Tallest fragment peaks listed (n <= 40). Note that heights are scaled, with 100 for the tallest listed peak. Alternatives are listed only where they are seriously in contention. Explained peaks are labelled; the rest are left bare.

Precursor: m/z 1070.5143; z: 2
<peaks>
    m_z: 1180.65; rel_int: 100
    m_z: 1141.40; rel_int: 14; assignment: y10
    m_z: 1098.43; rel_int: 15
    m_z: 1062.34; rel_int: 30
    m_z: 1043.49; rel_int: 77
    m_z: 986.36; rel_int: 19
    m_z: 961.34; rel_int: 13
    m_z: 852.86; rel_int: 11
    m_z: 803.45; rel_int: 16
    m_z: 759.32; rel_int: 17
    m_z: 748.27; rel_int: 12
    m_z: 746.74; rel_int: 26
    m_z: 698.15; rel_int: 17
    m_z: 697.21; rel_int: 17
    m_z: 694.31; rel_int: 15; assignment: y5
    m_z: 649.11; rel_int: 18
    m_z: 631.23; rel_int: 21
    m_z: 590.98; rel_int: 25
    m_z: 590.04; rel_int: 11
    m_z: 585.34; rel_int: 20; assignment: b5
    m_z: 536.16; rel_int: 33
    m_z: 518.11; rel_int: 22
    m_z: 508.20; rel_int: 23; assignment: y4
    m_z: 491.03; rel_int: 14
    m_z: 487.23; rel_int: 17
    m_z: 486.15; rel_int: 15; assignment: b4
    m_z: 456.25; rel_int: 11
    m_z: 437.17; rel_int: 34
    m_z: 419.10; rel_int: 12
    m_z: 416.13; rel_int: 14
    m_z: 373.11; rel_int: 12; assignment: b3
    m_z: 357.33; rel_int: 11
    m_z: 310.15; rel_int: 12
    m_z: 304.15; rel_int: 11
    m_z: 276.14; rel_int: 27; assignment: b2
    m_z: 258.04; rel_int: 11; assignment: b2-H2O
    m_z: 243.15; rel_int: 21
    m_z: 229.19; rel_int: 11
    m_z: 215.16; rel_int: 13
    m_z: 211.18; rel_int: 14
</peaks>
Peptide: M[Oxidation]QPLVGIIMGSTSDWETMK
ID confidence: 90%
Next best: none in contention
Formula: C92H150N22O30S3
Mass error: +4.2 ppm
Intensity explained: 17%
Cleavages seen: 7 of 18
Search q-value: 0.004
Organism: Bacillus subtilis
Residues whose order the peaks leave open: M1-Q2, G6-M9, G10-D14, E16-K19

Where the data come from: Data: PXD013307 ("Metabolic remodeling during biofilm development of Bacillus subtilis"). Sample organism: Bacillus subtilis subsp. subtilis NCIB 3610 = ATCC 6051 = DSM 10. Recorded for this sample: strain: NCIB 3610; material: pellicle biofilm cells; time: 32 h. Digestion of the proteins employed trypsin. Precursor fragmentation: HCD. MS2 resolution: low (0.5 m/z tolerance).